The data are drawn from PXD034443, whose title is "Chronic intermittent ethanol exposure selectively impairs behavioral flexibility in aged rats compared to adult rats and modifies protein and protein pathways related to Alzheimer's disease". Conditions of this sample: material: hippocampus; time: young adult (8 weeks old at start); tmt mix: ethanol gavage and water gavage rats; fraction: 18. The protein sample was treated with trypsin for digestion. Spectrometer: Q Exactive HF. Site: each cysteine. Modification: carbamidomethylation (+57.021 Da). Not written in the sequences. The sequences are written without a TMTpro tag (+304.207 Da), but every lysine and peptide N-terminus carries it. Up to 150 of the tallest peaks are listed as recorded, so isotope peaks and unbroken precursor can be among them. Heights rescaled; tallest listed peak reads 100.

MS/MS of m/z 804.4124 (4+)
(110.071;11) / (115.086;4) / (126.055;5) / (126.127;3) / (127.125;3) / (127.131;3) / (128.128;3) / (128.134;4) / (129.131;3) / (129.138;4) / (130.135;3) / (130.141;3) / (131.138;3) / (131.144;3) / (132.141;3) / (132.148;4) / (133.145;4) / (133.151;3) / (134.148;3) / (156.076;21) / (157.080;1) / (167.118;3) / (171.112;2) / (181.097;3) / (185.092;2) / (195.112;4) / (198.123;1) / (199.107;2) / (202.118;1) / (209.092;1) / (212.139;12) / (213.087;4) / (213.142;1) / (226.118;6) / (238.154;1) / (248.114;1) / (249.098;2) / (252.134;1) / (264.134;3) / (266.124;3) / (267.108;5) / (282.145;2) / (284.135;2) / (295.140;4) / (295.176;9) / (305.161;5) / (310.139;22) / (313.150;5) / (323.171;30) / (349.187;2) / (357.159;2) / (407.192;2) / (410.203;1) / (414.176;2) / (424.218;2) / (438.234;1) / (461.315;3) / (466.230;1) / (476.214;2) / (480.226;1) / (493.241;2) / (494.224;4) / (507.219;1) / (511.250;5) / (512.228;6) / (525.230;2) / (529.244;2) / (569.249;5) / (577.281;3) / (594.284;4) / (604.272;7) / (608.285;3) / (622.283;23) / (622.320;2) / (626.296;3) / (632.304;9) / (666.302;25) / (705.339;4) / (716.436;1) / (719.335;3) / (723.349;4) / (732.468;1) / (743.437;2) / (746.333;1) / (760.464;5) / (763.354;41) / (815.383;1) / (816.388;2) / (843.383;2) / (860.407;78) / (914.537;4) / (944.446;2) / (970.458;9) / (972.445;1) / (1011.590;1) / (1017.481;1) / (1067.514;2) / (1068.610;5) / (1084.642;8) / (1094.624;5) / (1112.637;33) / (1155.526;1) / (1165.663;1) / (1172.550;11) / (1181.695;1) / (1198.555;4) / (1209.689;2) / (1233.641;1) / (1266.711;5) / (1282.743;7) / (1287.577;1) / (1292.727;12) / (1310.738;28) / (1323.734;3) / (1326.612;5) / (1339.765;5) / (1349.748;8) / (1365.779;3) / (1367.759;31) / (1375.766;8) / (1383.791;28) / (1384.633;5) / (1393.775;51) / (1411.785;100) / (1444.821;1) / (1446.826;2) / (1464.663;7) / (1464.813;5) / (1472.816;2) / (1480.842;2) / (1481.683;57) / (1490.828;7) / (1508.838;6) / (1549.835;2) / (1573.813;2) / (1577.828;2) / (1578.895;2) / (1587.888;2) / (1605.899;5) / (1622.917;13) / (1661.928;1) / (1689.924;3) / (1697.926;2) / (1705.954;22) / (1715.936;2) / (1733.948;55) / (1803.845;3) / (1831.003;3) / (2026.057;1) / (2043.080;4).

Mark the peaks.
156.076	y1+
284.135	y2+
512.228	y4+
569.249	y5+
666.302	y6+
763.354	y7+
860.407	y8+
1172.550	y11+
1287.577	y12+
1384.633	y13+
1481.683	y14+
1803.845	y17+
461.315	b1+
760.464	b4+
914.537	b6+
1011.590	b7+
1112.637	b8+
1209.689	b9+
1310.738	b10+
1411.785	b11+
1508.838	b12+
1605.899	b13+
1733.948	b14+
1831.003	b15+
2043.080	b17+
266.124	y2-H2O+
267.108	y2-NH3+
746.333	y7-NH3+
843.383	y8-NH3+
529.244	y10-H2O++
1155.526	y11-NH3+
1464.663	y14-NH3+
944.446	y18-NH3++
743.437	b4-NH3+
1094.624	b8-H2O+
1292.727	b10-H2O+
1393.775	b11-H2O+
1490.828	b12-H2O+
1587.888	b13-H2O+
1715.936	b14-H2O+
2026.057	b17-NH3+
732.468	a4+
1084.642	a8+
1181.695	a9+
1282.743	a10+
1383.791	a11+
1480.842	a12+
1705.954	a14+
167.118	internal PP-CO
171.112	internal PT-CO
181.097	internal PT-H2O
185.092	internal PS
195.112	internal PP
198.123	internal PQ-CO
199.107	internal PT
213.087	internal PD
226.118	internal PQ
252.134	internal PGP
295.140	internal PSQ-H2O
310.139	internal PPD
313.150	internal PSQ
323.171	internal PPQ
349.187	internal PPPG
357.159	internal PMQ
407.192	internal PPDP
410.203	internal PSQP
424.218	internal TPPQ
480.226	internal PPGPM
494.224	internal PPDPS
525.230	internal PDPSQ
577.281	internal PPPGPM
608.285	internal PPGPMQ
622.283	internal PPDPSQ
622.320	internal PTTPPQ
632.304	internal PPQPPD
110.071	imm H
126.127	reporter ion
127.125	reporter ion
127.131	reporter ion
128.128	reporter ion
128.134	reporter ion
129.131	reporter ion
129.138	reporter ion
130.135	reporter ion
130.141	reporter ion
131.138	reporter ion
131.144	reporter ion
132.141	reporter ion
132.148	reporter ion
133.145	reporter ion
133.151	reporter ion
134.148	reporter ion
157.080	y1+ iso1

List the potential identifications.
1. RPTTPGPTPTTPPQPPDPSQPPPGPMQH [0.99]

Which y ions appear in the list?
y1, y2, y4, y5, y6, y7, y8, y11, y12, y13, y14 and y17.

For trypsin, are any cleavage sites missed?
It has none.

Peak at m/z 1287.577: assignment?
At m/z 1287.577 the ion is y12+, which denotes the last 12 residues (DPSQPPPGPMQH), charge 1+.